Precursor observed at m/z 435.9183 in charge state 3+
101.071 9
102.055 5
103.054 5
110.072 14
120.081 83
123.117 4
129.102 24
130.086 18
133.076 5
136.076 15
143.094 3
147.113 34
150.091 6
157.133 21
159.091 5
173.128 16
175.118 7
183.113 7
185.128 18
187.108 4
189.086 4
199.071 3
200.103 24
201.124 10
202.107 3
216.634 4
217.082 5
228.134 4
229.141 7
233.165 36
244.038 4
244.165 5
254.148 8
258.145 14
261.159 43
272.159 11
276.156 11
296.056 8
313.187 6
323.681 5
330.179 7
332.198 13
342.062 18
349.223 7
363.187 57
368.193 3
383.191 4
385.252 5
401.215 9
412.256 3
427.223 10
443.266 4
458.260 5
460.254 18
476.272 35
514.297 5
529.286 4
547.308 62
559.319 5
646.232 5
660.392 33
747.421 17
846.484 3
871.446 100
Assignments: 120.081 = immonium F; 547.308 = y5; 363.187 = y3; 261.159 = b2; 233.165 = a2; 476.272 = y4; 147.113 = y1; 660.392 = y6; 129.102 = y1-H2O; 200.103 = int AQ; 157.133 = int LA-CO; 130.086 = y1-NH3; 460.254 = b4; 185.128 = int LA; 747.421 = y7; 173.128 = int SL-CO; 258.145 = y2-H2O; 332.198 = b3; 272.159 = int SLA; 276.156 = y2; 201.124 = int SL; 101.071 = immonium Q; 254.148 = int SLA-H2O; 183.113 = int SL-H2O; 313.187 = int LAQ; 217.082 = int SE; 559.319 = b5; 458.260 = y4-H2O; 514.297 = y10-H2O++; 102.055 = immonium E; 228.134 = int QV; 187.108 = int VS; 189.086 = int SE-CO; 199.071 = int SE-H2O; 412.256 = int LAQV; 846.484 = y8
Ranking:
- FLAQVSLALSEK | 99%
Modified residues: none | Molecular formula: C60H100N14O18 | Theoretical neutral mass: 1304.7340 Da | Bonds covered: 10 of 11 | Observed mass: 1304.733 Da | Stretches of unproven order: F1-L2

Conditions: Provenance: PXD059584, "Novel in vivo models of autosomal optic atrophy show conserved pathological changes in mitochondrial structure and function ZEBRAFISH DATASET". organism=Danio rerio. Proteolytic enzyme: trypsin. The mass spectrometer used for acquisition was Q Exactive. Note that fragments of known charge are reported as if singly charged.